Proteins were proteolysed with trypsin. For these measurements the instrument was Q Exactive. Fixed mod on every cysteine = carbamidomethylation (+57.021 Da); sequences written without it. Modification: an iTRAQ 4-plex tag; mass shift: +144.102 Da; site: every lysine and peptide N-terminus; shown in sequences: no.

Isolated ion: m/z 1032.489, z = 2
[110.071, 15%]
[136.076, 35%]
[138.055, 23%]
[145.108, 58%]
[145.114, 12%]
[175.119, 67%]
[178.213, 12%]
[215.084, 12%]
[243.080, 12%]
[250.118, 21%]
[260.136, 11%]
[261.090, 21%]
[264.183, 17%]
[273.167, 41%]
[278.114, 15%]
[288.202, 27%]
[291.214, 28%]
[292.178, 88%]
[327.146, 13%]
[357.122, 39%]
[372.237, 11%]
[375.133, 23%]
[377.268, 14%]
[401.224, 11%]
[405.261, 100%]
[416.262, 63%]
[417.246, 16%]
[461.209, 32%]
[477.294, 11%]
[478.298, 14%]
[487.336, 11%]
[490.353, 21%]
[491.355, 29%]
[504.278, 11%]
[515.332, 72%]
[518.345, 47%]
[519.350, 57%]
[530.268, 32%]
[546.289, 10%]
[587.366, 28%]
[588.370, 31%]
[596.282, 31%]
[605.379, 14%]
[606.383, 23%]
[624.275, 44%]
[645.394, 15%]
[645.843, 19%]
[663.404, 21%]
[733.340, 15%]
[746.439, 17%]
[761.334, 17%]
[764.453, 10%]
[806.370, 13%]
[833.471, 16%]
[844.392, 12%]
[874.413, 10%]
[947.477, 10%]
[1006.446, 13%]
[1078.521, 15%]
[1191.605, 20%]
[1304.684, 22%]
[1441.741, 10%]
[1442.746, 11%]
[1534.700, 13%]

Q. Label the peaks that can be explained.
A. y1 +R at 175.119, y2 +L at 288.202, y3 +E at 417.246, y4 +E at 546.289, y6 +ME at 806.370, y8 +AE at 1006.446, y13 at 1534.700, b1 +Q at 273.167, b2 +Q at 401.224, b3 +E at 530.268, b6 +ANE at 844.392, whole tag at 145.108

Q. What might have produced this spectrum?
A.
1. QQEANETLAEMEEELR - 99%

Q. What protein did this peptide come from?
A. Vesicle transport through interaction with t-SNAREs homolog 1B (Vti1b, O88384), residues 52 to 67.